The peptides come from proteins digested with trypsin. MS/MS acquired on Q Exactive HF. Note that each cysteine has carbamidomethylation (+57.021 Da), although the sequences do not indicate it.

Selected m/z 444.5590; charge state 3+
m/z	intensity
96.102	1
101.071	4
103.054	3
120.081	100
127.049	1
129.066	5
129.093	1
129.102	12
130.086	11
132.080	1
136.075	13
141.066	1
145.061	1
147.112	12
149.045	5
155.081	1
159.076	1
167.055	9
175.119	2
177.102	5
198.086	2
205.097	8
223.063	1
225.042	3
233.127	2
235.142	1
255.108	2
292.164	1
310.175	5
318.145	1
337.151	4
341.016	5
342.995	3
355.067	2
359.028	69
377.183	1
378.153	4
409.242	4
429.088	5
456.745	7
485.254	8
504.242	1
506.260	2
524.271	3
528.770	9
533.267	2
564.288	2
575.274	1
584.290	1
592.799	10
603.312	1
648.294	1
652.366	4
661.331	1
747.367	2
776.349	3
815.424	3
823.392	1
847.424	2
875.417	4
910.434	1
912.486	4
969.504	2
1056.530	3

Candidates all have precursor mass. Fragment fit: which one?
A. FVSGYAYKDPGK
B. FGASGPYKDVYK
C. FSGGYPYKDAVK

B
Count of matched b and y ions: 2 for A, 15 for B and 2 for C.

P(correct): 0.99
Fragment assignments: 101.071 = internal GA-CO, 120.081 = imm(F), 127.049 = internal SG-H2O, 129.066 = internal GA, 129.102 = y1-H2O, 130.086 = y1-NH3, 136.075 = imm(Y), 141.066 = internal AS-H2O, 145.061 = internal SG, 147.112 = y1, 155.081 = internal GP, 159.076 = internal AS, 177.102 = a2, 205.097 = b2, 292.164 = y2-H2O, 310.175 = y2, 318.145 = internal GPY, 409.242 = y3, 456.745 = y7²⁺, 485.254 = y8²⁺, 504.242 = internal PYKD, 506.260 = y4-H2O, 524.271 = y4, 528.770 = y9²⁺, 564.288 = y10²⁺, 584.290 = y11-NH3²⁺, 592.799 = y11²⁺, 603.312 = internal PYKDV, 652.366 = y5, 815.424 = y6, 912.486 = y7, 969.504 = y8, 1056.530 = y9